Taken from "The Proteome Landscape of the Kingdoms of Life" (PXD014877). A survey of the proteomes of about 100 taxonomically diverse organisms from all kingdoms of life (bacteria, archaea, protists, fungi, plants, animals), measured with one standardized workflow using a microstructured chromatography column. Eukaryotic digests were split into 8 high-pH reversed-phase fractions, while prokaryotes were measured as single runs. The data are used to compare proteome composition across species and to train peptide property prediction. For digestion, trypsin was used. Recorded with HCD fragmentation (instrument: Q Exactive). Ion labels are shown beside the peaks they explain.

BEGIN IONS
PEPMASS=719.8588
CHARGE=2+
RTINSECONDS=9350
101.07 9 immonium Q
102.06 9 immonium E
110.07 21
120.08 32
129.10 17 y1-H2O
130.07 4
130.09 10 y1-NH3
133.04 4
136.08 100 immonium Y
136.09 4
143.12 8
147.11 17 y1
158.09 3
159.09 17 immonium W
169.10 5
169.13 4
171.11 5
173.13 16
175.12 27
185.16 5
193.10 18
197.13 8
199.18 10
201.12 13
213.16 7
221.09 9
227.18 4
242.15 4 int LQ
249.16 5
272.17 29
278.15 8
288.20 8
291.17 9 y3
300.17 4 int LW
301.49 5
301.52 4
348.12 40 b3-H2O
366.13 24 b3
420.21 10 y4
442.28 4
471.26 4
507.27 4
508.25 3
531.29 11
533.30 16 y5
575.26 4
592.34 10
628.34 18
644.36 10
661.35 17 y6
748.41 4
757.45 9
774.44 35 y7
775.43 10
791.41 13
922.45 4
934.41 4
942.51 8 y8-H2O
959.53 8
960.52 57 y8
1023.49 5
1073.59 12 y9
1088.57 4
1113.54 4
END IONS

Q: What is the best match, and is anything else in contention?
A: DSYLWLQLEGSK (fairly high)

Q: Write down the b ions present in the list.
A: b3.

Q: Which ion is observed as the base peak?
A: The ion at m/z 136.08 is immonium Y, corresponding to the immonium ion of tyrosine.

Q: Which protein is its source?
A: Scm like with four mbt domains 1 (SFMBT1, A0A8V1A799, Gallus gallus), residues 412 to 423.

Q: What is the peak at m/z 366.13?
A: The identity of the m/z 366.13 peak is b3: the first 3 residues (DSY), charge 1+.